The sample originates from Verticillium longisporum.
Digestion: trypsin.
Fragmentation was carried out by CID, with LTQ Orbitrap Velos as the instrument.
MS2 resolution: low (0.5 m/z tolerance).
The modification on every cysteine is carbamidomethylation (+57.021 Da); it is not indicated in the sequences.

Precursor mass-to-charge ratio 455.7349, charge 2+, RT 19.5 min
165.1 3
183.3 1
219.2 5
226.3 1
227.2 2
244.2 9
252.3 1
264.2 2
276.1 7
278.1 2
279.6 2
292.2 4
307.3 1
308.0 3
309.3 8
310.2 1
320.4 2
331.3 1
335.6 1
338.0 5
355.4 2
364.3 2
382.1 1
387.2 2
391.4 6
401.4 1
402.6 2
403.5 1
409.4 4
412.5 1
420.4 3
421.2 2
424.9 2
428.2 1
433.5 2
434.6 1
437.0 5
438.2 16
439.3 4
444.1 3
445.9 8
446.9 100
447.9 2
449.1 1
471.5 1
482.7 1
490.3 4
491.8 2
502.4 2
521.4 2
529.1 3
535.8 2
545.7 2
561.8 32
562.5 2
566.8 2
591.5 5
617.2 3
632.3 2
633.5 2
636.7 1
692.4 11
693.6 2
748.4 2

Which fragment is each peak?
276.1: y2
391.4: y3
490.3: y4
591.5: y5
692.4: y6
219.2: b2
292.2: a3
446.9: p-H2O 2+
693.6: y6 isotope

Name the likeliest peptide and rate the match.
FATTVDTR
How sure: 99%

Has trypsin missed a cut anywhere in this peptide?
None.

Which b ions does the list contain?
b2.